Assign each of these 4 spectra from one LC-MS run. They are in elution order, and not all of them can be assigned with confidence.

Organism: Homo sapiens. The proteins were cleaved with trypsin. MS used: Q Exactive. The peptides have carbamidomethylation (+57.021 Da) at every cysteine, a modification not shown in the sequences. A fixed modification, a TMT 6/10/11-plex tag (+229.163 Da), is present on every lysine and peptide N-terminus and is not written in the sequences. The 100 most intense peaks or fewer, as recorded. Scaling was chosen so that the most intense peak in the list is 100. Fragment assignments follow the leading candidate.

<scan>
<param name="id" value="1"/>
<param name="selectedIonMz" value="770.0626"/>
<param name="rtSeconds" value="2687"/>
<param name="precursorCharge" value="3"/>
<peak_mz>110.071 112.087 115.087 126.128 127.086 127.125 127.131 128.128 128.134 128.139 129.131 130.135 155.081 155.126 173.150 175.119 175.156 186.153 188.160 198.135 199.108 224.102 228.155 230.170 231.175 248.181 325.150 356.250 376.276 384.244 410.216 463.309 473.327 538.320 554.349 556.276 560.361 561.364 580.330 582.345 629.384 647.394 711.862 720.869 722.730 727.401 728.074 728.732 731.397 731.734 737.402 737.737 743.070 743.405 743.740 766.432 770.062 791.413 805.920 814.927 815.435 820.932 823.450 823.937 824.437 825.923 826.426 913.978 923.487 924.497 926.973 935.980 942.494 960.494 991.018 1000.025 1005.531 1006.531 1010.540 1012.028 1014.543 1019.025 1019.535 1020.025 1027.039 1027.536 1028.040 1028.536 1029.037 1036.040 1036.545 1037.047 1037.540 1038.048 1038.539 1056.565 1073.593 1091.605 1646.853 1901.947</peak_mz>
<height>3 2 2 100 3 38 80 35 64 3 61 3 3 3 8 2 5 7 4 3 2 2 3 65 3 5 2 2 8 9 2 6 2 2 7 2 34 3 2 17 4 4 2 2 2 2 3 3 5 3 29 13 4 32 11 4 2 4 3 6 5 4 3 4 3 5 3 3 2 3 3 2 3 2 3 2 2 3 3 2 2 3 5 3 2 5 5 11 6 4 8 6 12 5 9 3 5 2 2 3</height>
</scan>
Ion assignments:
376.276	y1
463.309	y2
560.361	y3
384.244	b2
582.345	b4
766.432	b6
823.450	b7
924.497	b8
791.413	b15 2+
629.384	y4-H3PO4
1073.593	y9-H3PO4
814.927	y15-H3PO4 2+
913.978	y17-H3PO4 2+
942.494	y18-H3PO4 2+
825.923	b16-H3PO4 2+
356.250	a2
554.349	a4
737.402	parent-H3PO4 3+
770.062	parent 3+
556.276	PSGTNV internal
112.087	Imm-R-NH3
230.170	intact tag
126.128	reporter
127.125	reporter
127.131	reporter
128.128	reporter
128.134	reporter
128.139	reporter
129.131	reporter
130.135	reporter
231.175	intact tag iso1
561.364	y3 iso1
737.737	parent-H3PO4 3+ iso1
815.435	y15-H3PO4 2+ iso1
826.426	b16-H3PO4 2+ iso1
Ranking:
1) PGPTPSGTNVGSSGRS[Phospho]PSK (low, 60%)
2) PGPTPSGT[Phospho]NVGSSGRSPSK (very low, 15%)
3) PGPTPSGTNVGSS[Phospho]GRSPSK (very low, 10%)
4) PGPTPSGTNVGS[Phospho]SGRSPSK (very low, 10%)
Precursor neutral mass: 2307.166 Da

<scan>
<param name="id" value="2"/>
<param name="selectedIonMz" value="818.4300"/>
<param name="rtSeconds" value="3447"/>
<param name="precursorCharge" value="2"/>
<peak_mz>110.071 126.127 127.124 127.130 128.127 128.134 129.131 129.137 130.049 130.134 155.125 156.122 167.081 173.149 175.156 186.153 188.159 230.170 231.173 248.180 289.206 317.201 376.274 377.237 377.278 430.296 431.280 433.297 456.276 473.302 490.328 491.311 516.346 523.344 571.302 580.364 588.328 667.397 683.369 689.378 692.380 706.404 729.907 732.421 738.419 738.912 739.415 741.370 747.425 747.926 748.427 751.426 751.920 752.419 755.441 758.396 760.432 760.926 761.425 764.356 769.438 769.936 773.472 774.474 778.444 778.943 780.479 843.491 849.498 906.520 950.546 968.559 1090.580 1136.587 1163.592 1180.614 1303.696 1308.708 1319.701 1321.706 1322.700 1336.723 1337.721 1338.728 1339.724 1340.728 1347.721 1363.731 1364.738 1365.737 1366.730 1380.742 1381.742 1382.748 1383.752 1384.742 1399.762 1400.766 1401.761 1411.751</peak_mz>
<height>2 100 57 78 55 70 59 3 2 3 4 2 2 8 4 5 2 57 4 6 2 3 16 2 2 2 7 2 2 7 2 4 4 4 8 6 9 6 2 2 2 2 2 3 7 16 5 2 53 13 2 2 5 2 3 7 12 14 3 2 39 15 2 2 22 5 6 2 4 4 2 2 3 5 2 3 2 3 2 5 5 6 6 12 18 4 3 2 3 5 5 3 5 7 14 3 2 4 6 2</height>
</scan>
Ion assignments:
376.274	y1
523.344	y2
580.364	y3
667.397	y4
780.479	y5
317.201	b1
473.302	b2
588.328	b3
689.378	b4
849.498	y6-H3PO4
950.546	y7-H3PO4
456.276	b2-NH3
571.302	b3-NH3
758.396	b5-H3PO4
289.206	a1
769.438	parent-H3PO4 2+
230.170	intact tag
126.127	reporter
127.124	reporter
127.130	reporter
128.127	reporter
128.134	reporter
129.131	reporter
129.137	reporter
130.134	reporter
231.173	intact tag iso1
377.278	y1 iso1
769.936	parent-H3PO4 2+ iso1
Ranking:
1) SRDTS[Phospho]LSGFK (high, 95%)
Modified residues: phosphorylation on S5
Share of listed intensity explained: 62%
Precursor neutral mass: 1634.845 Da

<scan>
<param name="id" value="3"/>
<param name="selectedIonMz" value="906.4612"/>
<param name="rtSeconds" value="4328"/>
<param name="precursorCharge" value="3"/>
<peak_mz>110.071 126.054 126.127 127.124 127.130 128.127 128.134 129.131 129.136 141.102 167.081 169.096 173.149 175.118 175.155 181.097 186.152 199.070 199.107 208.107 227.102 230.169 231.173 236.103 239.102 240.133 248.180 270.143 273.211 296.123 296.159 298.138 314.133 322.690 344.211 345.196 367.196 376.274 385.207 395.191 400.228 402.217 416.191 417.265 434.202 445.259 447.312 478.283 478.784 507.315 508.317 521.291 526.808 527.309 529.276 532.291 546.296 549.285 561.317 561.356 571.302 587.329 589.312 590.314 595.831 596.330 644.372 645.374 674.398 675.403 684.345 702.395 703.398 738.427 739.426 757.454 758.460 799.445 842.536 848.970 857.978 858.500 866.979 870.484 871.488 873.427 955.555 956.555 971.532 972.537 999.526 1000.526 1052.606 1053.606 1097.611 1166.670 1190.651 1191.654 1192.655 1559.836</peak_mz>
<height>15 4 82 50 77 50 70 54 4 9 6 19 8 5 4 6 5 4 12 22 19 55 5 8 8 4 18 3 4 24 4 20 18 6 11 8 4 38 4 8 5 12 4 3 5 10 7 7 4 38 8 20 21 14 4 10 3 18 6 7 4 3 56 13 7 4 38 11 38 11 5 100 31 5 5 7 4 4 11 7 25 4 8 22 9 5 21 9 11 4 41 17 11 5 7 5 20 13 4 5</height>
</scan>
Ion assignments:
376.274	y1
507.315	y2
644.372	y3
322.690	y3 2+
757.454	y4
858.500	y5
955.555	y6
478.283	y6 2+
1052.606	y7
526.808	y7 2+
344.211	b1
445.259	b2
532.291	b3
589.312	b4
702.395	b5
799.445	b6
870.484	b7
999.526	b8
561.317	y8-H3PO4 2+
571.302	b4-H2O
417.265	a2
674.398	a5
971.532	a8
141.102	PA-CO internal
169.096	PA internal
181.097	PT-H2O internal
199.107	PT internal
227.102	EP internal
296.123	PES-H2O internal
296.159	PPT internal
298.138	PAE internal
314.133	PES internal
395.191	PAEP internal
110.071	Imm-H
230.169	intact tag
126.127	reporter
127.124	reporter
127.130	reporter
128.127	reporter
128.134	reporter
129.131	reporter
129.136	reporter
231.173	intact tag iso1
478.784	y6 2+ iso1
508.317	y2 iso1
527.309	y7 2+ iso1
590.314	b4 iso1
645.374	y3 iso1
675.403	a5 iso1
703.398	b5 iso1
758.460	y4 iso1
871.488	b7 iso1
956.555	y6 iso1
972.537	a8 iso1
1000.526	b8 iso1
1053.606	y7 iso1
Ranking:
1) NTSGLPAEPESVSS[Phospho]PPTLHMK (high, 90%)
Modified residues: phosphorylation on S14
Share of listed intensity explained: 79%
Precursor neutral mass: 2716.362 Da

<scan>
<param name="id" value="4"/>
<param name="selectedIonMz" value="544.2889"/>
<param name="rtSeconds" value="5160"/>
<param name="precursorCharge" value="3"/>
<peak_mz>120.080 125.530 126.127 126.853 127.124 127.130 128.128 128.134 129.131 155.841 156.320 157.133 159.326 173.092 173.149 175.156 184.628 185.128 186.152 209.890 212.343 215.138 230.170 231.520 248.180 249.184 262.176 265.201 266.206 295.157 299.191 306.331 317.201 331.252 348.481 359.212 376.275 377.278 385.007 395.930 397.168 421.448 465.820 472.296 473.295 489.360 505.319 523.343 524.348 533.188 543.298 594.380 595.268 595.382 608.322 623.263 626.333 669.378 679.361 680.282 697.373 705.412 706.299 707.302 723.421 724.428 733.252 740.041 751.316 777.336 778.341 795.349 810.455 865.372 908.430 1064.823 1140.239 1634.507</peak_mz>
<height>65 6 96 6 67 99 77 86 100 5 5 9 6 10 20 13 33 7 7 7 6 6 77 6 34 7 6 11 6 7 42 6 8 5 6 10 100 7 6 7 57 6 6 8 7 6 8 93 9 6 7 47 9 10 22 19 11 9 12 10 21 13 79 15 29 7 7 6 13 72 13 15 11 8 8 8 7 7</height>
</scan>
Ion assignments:
376.275	y1
523.343	y2
262.176	y2 2+
594.380	y3
723.421	y4
397.168	b1
623.263	b3
795.349	b5
908.430	b6
705.412	y4-H2O
626.333	b4-H3PO4
706.299	b4-H2O
697.373	b5-H3PO4
777.336	b5-H2O
810.455	b6-H3PO4
595.268	a3
157.133	AL-CO internal
173.092	TA internal
185.128	AL internal
120.080	Imm-F
230.170	intact tag
126.127	reporter
127.124	reporter
127.130	reporter
128.128	reporter
128.134	reporter
129.131	reporter
377.278	y1 iso1
524.348	y2 iso1
595.382	y3 iso1
707.302	b4-H2O iso1
724.428	y4 iso1
778.341	b5-H2O iso1
Ranking:
1) S[Phospho]PETALEAFK (very high, 99%)
Modified residues: phosphorylation on S1
Share of listed intensity explained: 75%
Precursor neutral mass: 1629.845 Da